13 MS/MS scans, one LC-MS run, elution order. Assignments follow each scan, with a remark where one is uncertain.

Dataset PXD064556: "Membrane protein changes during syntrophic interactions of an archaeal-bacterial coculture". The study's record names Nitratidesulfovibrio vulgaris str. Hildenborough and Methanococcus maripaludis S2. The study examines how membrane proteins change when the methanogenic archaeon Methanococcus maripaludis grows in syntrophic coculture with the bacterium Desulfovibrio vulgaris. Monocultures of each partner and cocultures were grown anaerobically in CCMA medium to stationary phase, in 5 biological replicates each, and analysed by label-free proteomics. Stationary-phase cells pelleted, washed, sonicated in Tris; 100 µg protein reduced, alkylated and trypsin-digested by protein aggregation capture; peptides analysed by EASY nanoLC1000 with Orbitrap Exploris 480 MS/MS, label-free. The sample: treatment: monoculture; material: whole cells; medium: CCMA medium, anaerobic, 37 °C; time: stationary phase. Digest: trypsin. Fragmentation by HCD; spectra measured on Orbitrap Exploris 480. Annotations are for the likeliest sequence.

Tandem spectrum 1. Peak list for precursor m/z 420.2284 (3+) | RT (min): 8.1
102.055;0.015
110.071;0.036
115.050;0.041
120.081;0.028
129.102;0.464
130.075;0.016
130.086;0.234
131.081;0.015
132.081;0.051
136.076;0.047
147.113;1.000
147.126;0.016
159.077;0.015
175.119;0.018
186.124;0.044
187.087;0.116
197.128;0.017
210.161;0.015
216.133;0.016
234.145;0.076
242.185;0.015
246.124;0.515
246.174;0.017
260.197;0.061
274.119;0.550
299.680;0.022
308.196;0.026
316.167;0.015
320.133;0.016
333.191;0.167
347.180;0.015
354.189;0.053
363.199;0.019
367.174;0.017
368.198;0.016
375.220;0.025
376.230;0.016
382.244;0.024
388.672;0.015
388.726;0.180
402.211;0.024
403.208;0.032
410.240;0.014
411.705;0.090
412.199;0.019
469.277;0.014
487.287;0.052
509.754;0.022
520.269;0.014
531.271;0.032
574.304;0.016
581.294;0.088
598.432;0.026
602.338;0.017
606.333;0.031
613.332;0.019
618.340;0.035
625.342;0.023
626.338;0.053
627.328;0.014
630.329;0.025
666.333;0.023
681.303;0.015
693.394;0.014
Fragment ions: none
Call: unknown

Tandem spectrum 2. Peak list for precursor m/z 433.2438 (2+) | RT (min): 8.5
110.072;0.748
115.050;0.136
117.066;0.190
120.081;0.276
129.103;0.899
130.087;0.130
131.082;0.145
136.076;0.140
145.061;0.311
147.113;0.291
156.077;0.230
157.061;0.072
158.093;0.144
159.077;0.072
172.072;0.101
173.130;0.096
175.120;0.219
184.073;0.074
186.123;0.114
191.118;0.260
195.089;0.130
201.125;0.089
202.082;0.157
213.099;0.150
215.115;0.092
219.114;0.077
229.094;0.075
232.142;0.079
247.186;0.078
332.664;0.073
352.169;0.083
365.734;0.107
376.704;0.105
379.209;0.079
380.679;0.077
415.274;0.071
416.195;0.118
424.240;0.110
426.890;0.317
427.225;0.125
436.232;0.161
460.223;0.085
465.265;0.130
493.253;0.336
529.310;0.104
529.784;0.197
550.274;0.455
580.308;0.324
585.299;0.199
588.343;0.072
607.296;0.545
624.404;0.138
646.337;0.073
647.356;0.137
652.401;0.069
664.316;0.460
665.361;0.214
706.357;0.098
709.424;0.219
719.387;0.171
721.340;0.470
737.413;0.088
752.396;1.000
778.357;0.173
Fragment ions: none
Call: not identified

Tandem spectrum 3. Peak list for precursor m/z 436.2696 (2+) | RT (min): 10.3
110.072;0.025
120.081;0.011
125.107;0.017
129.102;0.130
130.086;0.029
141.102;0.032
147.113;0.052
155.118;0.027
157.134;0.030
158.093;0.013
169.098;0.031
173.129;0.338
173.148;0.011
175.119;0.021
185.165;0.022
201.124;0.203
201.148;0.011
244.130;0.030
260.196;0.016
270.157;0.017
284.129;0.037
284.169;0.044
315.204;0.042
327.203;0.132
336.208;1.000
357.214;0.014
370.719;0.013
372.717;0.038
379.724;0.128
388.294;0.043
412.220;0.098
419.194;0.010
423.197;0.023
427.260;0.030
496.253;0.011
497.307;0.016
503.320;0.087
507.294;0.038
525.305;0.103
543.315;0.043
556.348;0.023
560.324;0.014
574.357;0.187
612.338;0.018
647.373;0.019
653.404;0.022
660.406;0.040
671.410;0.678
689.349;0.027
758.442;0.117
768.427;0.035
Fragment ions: 129.102 -> y1-H2O, 130.086 -> y1-NH3, 141.102 -> int PA-CO, 147.113 -> y1, 169.098 -> int PA, 173.129 -> a2, 201.124 -> b2, 244.130 -> int DK, 260.196 -> y2, 327.203 -> y6-H2O(2+), 336.208 -> y6(2+), 357.214 -> int DKL, 370.719 -> y7-H2O(2+), 379.724 -> y7(2+), 388.294 -> y3, 412.220 -> int PADK, 427.260 -> precursor-H2O(2+), 503.320 -> y4, 525.305 -> int PADKL, 556.348 -> y5-H2O, 574.357 -> y5, 612.338 -> b6, 653.404 -> y6-H2O, 671.410 -> y6, 758.442 -> y7
Call: LSPADKLK
Assignment confidence: 98%
Mods: none; Share of listed intensity explained: 85%; From protein: UPF0147 protein MMP1188 (MMP1188, Q6LY05)

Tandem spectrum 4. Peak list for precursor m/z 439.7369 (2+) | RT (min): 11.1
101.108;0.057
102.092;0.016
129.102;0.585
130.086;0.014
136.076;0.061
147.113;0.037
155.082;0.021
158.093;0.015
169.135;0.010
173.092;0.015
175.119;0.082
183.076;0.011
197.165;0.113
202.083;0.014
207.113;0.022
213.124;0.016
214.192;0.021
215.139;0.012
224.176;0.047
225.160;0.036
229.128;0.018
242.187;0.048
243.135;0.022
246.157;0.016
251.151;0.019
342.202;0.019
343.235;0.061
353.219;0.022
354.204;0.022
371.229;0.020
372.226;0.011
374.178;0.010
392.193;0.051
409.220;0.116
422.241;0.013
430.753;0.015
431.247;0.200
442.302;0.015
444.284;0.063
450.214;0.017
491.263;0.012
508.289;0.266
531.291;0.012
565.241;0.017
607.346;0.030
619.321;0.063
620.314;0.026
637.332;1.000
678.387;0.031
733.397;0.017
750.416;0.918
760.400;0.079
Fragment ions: 101.108 -> K immonium, 129.102 -> y1-H2O, 130.086 -> y1-NH3, 136.076 -> Y immonium, 147.113 -> y1, 173.092 -> a2, 183.076 -> b2-H2O, 343.235 -> y3, 444.284 -> y4, 607.346 -> y5, 678.387 -> y6
Call: EAAYTPVK
Assignment confidence: 90%
Mods: none; Share of listed intensity explained: 22%; From protein: Hydrogenase expression/formation protein related (MMP0291, Q6M0H9)

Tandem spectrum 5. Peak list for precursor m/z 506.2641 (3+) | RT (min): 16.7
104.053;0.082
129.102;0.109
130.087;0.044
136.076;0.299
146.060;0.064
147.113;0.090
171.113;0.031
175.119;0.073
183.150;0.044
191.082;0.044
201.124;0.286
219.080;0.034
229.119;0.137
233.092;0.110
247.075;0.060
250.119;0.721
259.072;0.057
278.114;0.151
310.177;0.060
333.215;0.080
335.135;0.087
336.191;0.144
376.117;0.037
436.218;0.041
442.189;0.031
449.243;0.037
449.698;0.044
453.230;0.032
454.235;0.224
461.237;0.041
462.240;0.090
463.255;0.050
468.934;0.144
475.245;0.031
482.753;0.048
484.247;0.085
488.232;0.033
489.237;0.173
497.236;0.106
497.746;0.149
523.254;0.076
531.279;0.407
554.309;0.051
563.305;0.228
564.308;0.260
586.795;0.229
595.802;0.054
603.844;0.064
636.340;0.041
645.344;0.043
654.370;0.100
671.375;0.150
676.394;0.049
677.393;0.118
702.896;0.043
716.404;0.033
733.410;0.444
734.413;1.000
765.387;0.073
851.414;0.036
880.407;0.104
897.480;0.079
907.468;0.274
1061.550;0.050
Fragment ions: none
Call: not identified

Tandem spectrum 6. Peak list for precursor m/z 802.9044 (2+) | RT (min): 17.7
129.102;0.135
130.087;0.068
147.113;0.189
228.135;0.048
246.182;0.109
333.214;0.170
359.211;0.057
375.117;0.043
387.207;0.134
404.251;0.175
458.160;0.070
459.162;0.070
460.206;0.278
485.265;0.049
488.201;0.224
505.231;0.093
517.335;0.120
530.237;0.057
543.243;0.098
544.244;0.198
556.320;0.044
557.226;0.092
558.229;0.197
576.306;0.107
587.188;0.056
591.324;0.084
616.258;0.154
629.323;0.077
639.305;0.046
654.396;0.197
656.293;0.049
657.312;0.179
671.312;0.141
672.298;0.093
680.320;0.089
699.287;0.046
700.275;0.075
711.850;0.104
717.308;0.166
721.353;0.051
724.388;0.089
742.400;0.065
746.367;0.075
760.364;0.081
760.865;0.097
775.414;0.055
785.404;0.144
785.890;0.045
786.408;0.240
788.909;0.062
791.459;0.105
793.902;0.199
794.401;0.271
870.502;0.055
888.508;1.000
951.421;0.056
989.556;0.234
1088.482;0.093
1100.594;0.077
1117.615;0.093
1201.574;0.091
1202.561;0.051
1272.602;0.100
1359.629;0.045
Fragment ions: none
Call: unassigned

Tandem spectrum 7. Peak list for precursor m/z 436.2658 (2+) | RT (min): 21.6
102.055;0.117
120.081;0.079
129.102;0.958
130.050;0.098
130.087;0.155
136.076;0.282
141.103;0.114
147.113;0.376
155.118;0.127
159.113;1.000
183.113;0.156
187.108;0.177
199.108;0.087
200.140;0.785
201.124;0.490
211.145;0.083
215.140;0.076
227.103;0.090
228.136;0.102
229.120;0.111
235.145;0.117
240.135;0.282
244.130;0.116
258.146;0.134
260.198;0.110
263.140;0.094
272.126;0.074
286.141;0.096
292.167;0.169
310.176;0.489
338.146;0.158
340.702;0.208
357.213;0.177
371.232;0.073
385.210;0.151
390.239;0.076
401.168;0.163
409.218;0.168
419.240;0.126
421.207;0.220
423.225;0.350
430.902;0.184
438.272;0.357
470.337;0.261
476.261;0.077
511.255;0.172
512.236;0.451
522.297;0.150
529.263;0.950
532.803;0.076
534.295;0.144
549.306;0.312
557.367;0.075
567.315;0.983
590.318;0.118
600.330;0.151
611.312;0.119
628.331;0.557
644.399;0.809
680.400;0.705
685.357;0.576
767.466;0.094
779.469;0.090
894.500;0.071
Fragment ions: 129.102 -> y1-H2O, 130.087 -> y1-NH3, 147.113 -> y1, 200.140 -> a2, 228.136 -> b2, 260.198 -> y2, 470.337 -> y4, 557.367 -> y5, 644.399 -> y6
Call: NISSPLLK
Assignment confidence: 85%
Other contenders: anything else 15%
Mods: none; Share of listed intensity explained: 22%; From protein: Uncharacterized protein (MMP0954, Q6LYN6)
Another precursor seems to contribute: KDLGDVLEKYK [z=3] - 244.130 -> b2, 310.176 -> y2, 357.213 -> b3, 438.272 -> y3, 529.263 -> b5, 567.315 -> y4, 628.331 -> b6, 680.400 -> y5, 779.469 -> y6, 894.500 -> y7

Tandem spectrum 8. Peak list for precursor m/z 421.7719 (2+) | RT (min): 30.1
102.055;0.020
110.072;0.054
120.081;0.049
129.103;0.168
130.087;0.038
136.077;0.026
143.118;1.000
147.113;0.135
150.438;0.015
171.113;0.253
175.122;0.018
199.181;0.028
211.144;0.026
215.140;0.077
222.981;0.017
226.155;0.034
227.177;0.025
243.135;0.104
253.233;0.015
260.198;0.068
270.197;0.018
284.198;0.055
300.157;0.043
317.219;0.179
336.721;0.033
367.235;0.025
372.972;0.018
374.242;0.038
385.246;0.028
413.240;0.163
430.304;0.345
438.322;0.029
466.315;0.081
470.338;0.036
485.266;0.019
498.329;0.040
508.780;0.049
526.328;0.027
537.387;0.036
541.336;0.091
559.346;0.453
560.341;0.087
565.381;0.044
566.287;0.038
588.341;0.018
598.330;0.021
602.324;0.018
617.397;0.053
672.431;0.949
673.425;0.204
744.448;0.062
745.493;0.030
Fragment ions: 102.055 -> E immonium, 129.103 -> y1-H2O, 130.087 -> y1-NH3, 143.118 -> a2, 147.113 -> y1, 171.113 -> b2, 199.181 -> int LL-CO, 215.140 -> int LE-CO, 227.177 -> int LL, 243.135 -> int LE, 260.198 -> y2, 284.198 -> b3, 300.157 -> int EIG, 317.219 -> y3, 336.721 -> y6(2+), 385.246 -> a4, 413.240 -> b4, 430.304 -> y4, 498.329 -> a5, 526.328 -> b5, 541.336 -> y5-H2O, 559.346 -> y5, 672.431 -> y6
Call: GLLEIGIK
Assignment confidence: 90%
Mods: none; Share of listed intensity explained: 79%; From protein: Acyl-CoA synthetases (AMP-forming)/AMP-acid ligases II related protein (MMP0566, Q6LZQ8)

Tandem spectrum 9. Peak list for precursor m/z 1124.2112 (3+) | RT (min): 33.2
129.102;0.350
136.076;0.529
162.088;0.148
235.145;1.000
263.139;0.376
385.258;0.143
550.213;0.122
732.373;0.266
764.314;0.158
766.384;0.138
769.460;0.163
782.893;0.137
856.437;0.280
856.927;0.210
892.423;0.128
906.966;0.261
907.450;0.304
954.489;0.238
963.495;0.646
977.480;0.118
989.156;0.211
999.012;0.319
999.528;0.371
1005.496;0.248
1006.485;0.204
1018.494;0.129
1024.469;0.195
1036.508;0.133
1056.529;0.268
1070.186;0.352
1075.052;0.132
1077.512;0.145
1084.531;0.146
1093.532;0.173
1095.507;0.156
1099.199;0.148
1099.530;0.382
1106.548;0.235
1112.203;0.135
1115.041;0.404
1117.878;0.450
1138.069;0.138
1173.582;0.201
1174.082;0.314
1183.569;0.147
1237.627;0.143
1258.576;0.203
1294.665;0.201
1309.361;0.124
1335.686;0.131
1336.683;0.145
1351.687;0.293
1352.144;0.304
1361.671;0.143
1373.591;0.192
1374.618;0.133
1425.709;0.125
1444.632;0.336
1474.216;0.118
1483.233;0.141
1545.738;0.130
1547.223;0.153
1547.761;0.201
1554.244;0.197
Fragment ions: none
Call: no peptide assigned

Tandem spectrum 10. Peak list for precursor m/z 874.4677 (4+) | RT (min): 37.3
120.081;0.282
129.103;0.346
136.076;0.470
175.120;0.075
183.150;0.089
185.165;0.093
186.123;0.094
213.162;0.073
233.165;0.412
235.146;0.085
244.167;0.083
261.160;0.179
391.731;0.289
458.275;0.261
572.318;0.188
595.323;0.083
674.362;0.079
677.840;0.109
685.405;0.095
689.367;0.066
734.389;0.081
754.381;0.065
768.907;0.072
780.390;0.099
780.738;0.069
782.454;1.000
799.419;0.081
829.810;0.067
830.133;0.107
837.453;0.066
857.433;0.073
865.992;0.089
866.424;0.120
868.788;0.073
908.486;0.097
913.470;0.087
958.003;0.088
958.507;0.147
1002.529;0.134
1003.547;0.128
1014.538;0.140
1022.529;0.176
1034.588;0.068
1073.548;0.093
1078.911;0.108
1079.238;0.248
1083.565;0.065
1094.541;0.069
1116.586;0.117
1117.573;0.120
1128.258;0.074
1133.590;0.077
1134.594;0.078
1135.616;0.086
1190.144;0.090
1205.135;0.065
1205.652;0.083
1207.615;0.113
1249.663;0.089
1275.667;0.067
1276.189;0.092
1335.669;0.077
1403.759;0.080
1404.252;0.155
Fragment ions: none
Call: none found

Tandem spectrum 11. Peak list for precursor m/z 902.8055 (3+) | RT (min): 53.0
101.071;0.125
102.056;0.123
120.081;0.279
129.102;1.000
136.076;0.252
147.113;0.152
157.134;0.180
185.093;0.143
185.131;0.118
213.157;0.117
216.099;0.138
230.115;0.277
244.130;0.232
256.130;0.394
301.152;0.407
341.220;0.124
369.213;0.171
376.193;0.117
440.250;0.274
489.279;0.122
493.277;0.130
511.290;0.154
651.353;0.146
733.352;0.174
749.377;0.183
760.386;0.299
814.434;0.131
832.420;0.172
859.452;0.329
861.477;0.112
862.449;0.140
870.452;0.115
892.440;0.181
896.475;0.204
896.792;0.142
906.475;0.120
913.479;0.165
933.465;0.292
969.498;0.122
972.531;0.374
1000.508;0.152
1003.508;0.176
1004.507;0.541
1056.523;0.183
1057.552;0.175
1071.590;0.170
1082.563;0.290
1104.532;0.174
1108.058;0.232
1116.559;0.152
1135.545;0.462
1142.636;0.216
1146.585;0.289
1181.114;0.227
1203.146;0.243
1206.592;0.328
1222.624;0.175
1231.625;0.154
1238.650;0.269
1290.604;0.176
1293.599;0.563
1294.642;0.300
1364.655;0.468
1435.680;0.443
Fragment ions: none
Call: no peptide assigned

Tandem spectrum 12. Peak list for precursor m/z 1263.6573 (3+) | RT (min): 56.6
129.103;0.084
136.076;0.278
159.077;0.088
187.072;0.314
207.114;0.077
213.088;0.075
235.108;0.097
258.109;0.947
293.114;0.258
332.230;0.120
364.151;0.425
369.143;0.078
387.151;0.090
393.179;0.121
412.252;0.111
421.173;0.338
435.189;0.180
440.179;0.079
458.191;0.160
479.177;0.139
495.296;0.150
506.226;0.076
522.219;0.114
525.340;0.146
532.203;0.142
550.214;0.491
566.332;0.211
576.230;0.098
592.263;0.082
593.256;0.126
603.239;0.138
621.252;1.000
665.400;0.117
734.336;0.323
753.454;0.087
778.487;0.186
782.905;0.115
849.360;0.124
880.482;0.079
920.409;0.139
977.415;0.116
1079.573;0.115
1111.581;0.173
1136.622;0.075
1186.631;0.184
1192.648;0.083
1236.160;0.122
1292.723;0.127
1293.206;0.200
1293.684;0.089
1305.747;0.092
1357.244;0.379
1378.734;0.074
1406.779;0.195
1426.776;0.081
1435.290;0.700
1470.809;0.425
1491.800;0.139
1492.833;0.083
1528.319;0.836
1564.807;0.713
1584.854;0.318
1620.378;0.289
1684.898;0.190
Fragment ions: 129.103 -> y1-H2O, 136.076 -> Y immonium, 159.077 -> a2, 187.072 -> b2, 207.114 -> int AY-CO, 235.108 -> int AY, 258.109 -> b3, 293.114 -> int YE, 332.230 -> y3, 364.151 -> int AYE, 393.179 -> a4, 421.173 -> b4, 435.189 -> int AAYE, 495.296 -> y4, 522.219 -> a5, 532.203 -> b5-H2O, 550.214 -> b5, 566.332 -> y5, 593.256 -> a6, 603.239 -> b6-H2O, 621.252 -> b6, 665.400 -> y6, 734.336 -> b7, 778.487 -> y7, 782.905 -> y14(2+), 849.360 -> b8, 920.409 -> b9, 977.415 -> b10, 1079.573 -> y19(2+), 1111.581 -> y10, 1186.631 -> y21(2+), 1236.160 -> y22(2+), 1292.723 -> y23(2+), 1357.244 -> y24(2+), 1406.779 -> y25(2+), 1426.776 -> y26-NH3(2+), 1435.290 -> y26(2+), 1470.809 -> y27(2+), 1528.319 -> y28(2+), 1564.807 -> y14, 1584.854 -> y29(2+), 1620.378 -> y30(2+), 1684.898 -> y31(2+)
Call: DAAYEAIDAGVELVTIITEHIPIQDSMDIVAYGKK
Assignment confidence: 80%
Other contenders: DAAYEAIDAGIDLVTIITEHIPIQDSMDIVAYGKK 20%

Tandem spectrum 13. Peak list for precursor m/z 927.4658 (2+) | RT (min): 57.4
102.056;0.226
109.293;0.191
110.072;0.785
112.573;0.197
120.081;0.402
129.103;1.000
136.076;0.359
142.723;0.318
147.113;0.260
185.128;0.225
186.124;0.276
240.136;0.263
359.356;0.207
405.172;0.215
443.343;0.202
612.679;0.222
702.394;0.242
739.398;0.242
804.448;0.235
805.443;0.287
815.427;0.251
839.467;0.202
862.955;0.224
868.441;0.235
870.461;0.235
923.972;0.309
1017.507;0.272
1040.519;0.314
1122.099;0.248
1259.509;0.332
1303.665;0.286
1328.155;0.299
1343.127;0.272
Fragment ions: none
Call: none found